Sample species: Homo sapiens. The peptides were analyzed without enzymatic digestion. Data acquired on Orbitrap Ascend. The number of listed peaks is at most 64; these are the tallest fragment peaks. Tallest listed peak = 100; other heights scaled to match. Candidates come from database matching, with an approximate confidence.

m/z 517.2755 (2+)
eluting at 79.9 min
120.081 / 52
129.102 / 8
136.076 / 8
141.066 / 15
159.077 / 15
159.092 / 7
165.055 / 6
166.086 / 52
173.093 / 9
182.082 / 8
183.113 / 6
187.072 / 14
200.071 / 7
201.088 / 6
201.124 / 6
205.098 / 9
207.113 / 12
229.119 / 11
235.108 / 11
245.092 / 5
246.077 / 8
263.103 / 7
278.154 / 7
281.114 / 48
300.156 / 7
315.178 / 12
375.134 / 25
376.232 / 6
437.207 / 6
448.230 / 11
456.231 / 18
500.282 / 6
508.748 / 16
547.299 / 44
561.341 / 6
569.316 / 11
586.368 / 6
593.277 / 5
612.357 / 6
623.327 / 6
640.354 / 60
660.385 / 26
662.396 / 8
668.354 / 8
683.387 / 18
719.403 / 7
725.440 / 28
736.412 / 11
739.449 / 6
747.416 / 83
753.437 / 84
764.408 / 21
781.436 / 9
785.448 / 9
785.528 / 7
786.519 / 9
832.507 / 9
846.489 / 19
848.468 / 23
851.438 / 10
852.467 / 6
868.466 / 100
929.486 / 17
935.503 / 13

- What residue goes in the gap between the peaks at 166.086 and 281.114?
  The residue mass of aspartate (D) is 115.027, which matches the gap of 115.028.

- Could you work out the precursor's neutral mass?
  Applying (m/z − 1.00728) × 2 yields 1032.536 Da.

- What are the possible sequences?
  NANRIALDF, probability 99%

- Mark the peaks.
  b8 868.466, b7 753.437, b6 640.354, imm F 120.081, y1 166.086, y2 281.114, a7 725.440, y7 848.468, b4 456.231, b7-NH3 736.412, b5 569.316, LD internal 229.119, b8-NH3 851.438, ALD internal 300.156, y2-H2O 263.103, a6 612.357, LD-CO internal 201.124, b6-NH3 623.327